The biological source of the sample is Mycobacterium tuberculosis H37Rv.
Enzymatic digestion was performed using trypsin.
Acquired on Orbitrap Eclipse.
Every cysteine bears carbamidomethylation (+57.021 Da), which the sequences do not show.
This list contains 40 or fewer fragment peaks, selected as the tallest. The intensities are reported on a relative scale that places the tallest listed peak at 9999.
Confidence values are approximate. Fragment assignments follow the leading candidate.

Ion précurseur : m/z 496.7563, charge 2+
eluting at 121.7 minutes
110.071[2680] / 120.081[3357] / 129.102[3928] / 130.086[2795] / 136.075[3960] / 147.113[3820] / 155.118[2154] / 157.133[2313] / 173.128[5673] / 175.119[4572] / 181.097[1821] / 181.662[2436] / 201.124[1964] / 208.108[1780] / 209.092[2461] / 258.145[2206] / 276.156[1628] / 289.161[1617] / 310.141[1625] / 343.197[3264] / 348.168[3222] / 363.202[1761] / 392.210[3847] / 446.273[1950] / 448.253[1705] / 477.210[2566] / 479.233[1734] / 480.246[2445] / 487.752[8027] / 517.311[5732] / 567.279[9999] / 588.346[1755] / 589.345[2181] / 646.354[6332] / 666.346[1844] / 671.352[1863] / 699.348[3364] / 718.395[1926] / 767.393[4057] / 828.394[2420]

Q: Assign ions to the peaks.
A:
ion	m/z
y1 +K	147.113
y2 +E	276.156
y4 +GF	480.246
y5 +S	567.279
y6 +V	666.346
y7 +T	767.393
y1-H2O	129.102
y1-NH3	130.086
y2-H2O	258.145
b2-H2O	208.108
b2-NH3	209.092
b3-NH3	310.141
b7-H2O	699.348
b8-H2O	828.394
p-H2O²⁺	487.752
int TV-CO	173.128
int TV	201.124
imm. F	120.081

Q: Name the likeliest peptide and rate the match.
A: QPTVSGFEK
Estimated confidence: 0.99

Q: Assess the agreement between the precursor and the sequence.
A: m/z (calc) = 496.7560; error = +0.6 ppm.